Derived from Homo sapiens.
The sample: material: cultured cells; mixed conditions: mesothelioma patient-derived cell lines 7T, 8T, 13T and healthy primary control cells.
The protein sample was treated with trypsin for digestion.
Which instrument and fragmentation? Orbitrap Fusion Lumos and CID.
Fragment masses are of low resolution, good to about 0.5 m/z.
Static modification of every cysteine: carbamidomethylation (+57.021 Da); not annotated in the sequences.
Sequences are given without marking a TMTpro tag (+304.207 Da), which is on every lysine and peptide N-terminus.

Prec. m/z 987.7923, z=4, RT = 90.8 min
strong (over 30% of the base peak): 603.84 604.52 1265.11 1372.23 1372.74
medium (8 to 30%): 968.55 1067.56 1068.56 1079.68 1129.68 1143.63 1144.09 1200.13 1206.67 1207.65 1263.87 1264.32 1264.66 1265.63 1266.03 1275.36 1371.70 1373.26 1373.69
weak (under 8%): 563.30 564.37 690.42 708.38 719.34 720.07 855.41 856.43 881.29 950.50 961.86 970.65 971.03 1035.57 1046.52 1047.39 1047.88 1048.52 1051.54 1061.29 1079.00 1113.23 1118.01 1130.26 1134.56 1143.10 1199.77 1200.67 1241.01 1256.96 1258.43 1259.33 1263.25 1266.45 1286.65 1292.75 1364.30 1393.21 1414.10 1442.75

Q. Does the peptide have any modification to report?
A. Nope.

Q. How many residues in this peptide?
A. Length: 27 residues.

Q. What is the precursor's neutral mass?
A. With 1.00728 as the proton mass, (m/z − 1.00728) × 4 = 3947.140 Da.

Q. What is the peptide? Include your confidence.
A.
- QSTSFLVLQEILESEEKGDPNKPSGFR (confidence 0.99)

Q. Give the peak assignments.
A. 563.30 [y5], 603.84 [y8²⁺], 708.38 [b4], 855.41 [b5], 950.50 [b6-H2O], 968.55 [b6], 1067.56 [b7], 1068.56 [b7 13C], 1129.68 [b22³⁺], 1143.10 [y15²⁺], 1200.13 [y16²⁺], 1206.67 [y8], 1372.23 [b19²⁺]

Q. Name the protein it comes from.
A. PDZ and LIM domain protein 1 (PDLIM1, O00151), residues 212 to 238.

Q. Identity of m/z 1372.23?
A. The annotation at m/z 1372.23 is b19²⁺, which stands for the first 19 residues (QSTSFLVLQEILESEEKGD), charge 2+.